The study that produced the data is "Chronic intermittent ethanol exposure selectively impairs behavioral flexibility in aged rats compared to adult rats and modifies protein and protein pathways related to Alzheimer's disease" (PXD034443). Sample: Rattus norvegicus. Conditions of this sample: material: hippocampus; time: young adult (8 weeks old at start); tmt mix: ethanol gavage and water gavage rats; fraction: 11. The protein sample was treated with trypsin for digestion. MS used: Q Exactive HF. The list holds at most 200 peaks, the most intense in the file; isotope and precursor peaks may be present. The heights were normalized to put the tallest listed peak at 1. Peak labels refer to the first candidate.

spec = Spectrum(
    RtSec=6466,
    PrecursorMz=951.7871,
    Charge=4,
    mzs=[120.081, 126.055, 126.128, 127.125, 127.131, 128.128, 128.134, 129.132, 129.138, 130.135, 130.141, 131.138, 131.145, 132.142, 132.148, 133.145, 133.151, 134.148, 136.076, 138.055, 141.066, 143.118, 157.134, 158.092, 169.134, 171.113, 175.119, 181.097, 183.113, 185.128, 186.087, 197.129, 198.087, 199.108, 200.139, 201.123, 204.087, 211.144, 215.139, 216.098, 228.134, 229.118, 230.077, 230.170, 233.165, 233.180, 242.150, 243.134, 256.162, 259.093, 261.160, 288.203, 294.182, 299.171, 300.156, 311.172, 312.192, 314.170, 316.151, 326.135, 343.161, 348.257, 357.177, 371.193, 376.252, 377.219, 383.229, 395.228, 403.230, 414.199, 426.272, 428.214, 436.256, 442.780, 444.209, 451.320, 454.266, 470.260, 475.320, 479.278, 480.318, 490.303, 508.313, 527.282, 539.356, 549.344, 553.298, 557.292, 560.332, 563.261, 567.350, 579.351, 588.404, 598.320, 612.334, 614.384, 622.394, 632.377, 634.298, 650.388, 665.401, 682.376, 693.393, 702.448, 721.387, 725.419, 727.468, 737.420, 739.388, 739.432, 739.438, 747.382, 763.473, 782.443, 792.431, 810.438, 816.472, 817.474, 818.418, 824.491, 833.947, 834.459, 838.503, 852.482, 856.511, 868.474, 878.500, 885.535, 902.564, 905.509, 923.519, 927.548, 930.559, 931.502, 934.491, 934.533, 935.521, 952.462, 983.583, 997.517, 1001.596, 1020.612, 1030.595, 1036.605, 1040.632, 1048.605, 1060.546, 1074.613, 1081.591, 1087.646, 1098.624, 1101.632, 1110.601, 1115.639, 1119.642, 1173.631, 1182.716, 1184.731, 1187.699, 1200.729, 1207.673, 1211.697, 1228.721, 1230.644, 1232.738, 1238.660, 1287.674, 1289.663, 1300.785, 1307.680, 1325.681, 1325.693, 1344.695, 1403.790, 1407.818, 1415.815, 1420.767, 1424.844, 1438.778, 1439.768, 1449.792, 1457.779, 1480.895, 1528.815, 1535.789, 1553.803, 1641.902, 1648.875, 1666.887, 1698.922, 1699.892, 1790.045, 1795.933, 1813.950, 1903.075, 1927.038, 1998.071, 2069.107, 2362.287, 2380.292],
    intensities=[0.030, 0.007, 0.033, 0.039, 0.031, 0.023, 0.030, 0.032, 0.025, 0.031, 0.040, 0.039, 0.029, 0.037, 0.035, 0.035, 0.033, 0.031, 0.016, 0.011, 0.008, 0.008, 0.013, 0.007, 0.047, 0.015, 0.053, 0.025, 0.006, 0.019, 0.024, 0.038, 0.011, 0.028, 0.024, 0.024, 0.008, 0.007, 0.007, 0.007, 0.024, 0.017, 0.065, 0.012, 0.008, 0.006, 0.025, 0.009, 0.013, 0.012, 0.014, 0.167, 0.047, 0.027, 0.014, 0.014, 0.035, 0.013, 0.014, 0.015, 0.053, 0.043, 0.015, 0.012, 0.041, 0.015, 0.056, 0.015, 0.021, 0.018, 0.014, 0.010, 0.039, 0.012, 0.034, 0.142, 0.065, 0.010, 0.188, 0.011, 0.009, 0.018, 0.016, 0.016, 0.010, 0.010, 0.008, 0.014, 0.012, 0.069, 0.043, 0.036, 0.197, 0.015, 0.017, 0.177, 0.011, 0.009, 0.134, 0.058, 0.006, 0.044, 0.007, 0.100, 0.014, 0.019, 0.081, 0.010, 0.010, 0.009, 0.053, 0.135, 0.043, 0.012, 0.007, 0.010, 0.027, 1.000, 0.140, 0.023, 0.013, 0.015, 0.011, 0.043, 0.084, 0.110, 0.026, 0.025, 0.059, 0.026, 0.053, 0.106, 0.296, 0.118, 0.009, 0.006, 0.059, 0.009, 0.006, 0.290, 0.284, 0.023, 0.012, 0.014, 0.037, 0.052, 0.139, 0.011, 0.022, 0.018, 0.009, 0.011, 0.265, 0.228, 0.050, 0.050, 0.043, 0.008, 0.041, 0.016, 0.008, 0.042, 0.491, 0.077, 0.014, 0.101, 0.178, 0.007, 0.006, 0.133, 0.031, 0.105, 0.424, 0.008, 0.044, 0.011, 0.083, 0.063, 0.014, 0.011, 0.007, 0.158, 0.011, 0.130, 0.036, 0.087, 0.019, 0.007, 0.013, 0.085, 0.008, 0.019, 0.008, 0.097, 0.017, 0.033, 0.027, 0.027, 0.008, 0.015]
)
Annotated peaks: 175.119 y1 +R, 288.203 y2 +I, 403.230 y3 +D, 563.261 y4 +C[+57.0215], 634.298 y5 +A, 747.382 y6 +L, 818.418 y7 +A, 931.502 y8 +L, 1060.546 y9 +E, 1173.631 y10 +L, 1230.644 y11 +G, 1287.674 y12 +G, 1344.695 y13 +G, 1457.779 y14 +L, 1528.815 y15 +A, 1641.902 y16 +L, 1698.922 y17 +G, 1813.950 y18 +D, 1927.038 y19 +I, 1998.071 y20 +A, 2069.107 y21 +A, 2380.292 y24 +PTI, 376.252 b1 +[+304.2071]-A, 475.320 b2 +V, 588.404 b3 +I, 702.448 b4 +N, 817.474 b5 +D, 930.559 b6 +I, 1001.596 b7 +A, 1115.639 b8 +N, 1228.721 b9 +L, 1424.844 b11 +PV, 158.092 y1-NH3, 1795.933 y18-H2O, 2362.287 y24-H2O, 983.583 b7-H2O, 1211.697 b9-NH3, 1407.818 b11-NH3, 1790.045 b15-NH3, 348.257 a1, 902.564 a6, 1087.646 a8, 1200.729 a9, 143.118 internal GL-CO, 157.134 internal IA-CO, 169.134 internal PV-CO, 171.113 internal GL, 181.097 internal PT-H2O, 185.128 internal IA, 186.087 internal AN, 197.129 internal PV, 199.108 internal PT, 200.139 internal IN-CO, 201.123 internal DI-CO, 211.144 internal LP, 215.139 internal TI, 228.134 internal IN, 229.118 internal DI, 230.077 internal ND, 242.150 internal GLA, 243.134 internal LE, 294.182 internal PVP, 299.171 internal IAN, 300.156 internal DIA, 312.192 internal PTI, 314.170 internal ELA, 343.161 internal IND, 357.177 internal AIDG, 371.193 internal AAID, 383.229 internal PTIA, 395.228 internal PVPT, 414.199 internal NDIA, 454.266 internal PTIAA, 508.313 internal PVPTI, 567.350 internal PTIAAI, 579.351 internal PVPTIA, 126.128 reporter, 127.125 reporter, 127.131 reporter, 128.128 reporter, 128.134 reporter, 129.132 reporter, 129.138 reporter, 130.135 reporter, 130.141 reporter, 131.138 reporter, 131.145 reporter, 132.142 reporter, 132.148 reporter, 133.145 reporter, 133.151 reporter, 134.148 reporter
Hits:
  [+304.2071]-AVINDIANLPVPTIAAIDGLALGGGLELALAC[+57.0215]DIR (near certain)
Modified residues: a TMTpro tag on the N-terminus and carbamidomethylation on C32
Backbone bonds with an ion: 31 of 34
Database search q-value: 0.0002
Source protein: Methylglutaconyl-CoA hydratase, mitochondrial (Auh, F1LU71)
Position in protein: 139-173
Species: Rattus norvegicus